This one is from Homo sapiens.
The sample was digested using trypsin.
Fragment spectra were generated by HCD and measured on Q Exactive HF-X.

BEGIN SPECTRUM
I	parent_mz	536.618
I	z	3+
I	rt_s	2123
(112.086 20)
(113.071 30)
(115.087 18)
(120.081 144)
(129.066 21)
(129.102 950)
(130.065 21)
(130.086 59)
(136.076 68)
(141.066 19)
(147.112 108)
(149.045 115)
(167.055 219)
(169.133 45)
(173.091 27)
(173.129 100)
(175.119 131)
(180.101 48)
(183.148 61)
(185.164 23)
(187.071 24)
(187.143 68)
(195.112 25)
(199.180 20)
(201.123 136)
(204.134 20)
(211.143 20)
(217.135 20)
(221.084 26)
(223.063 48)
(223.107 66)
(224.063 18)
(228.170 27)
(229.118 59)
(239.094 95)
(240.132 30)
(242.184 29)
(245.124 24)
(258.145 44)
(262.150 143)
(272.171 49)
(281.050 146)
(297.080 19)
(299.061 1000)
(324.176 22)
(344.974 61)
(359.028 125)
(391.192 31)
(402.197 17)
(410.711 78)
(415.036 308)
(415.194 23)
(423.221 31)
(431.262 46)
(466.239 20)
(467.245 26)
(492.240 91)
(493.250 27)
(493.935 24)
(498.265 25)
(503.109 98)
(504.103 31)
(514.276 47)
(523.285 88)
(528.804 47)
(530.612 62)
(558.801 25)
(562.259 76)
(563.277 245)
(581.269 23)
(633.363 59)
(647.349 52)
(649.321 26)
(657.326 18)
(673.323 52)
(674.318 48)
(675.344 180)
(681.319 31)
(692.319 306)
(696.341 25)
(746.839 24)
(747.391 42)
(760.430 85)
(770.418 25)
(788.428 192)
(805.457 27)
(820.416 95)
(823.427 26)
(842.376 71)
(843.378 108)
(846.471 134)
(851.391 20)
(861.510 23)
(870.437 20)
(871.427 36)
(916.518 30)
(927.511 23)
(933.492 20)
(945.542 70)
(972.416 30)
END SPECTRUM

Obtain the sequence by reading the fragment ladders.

The neutral mass of the precursor (m/z 536.618, 3+) is 1606.832 Da.

y-ion series, C-terminus onward, starting at 19.018 (water plus a proton):
y1 175.119: +156.101 = R
y2 262.150: +87.031 = S
y3 391.192: +129.042 = E
y4 492.240: +101.048 = T
y5 563.277: +71.037 = A
y6 692.319: +129.042 = E
y7 820.416: +128.097 = K
y8 933.492: +113.076 = L/I
Gap between the last y ion and the whole peptide (MH+): 674.35 = residues left unassigned

We read the b series from the N-terminus, starting from a proton (1.007):
b ion 415.194: +414.187 = residues left unassigned
b ion 562.259: +147.065 = F
b ion 675.344: +113.085 = L/I
b ion 788.428: +113.084 = L/I
b ion 916.518: +128.090 = K

Together the steps give [414.187 Da]FLLKEATESR, with each open stretch written as its mass. Leu and Ile weigh the same, so both are written L.

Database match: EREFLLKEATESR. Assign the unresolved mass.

- ERE: calculated 414.186, observed 414.187
Whole peptide: calculated 1606.831 Da, measured 1606.832.

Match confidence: confident, 99%
Ion assignments: {"imm(R-NH3)": 112.086, "imm(F)": 120.081, "y1": 175.119, "y2-NH3": 245.124, "y2": 262.150, "y3": 391.192, "y7-NH3^2": 402.197, "y7^2": 410.711, "b3": 415.194, "y4": 492.240, "b8-H2O^2": 514.276, "b8^2": 523.285, "precursor-H2O^3": 530.612, "b9^2": 558.801, "b4": 562.259, "y5": 563.277, "a5": 647.349, "b5": 675.344, "y6": 692.319, "a6": 760.430, "b6-H2O": 770.418, "b6": 788.428, "y7": 820.416, "b7": 916.518, "y8": 933.492}
Another precursor seems to contribute: KVVNPLFEK (2+), giving y1 147.112, b2 228.170, y3 423.221, y5 633.363, y7 846.471, y8 945.542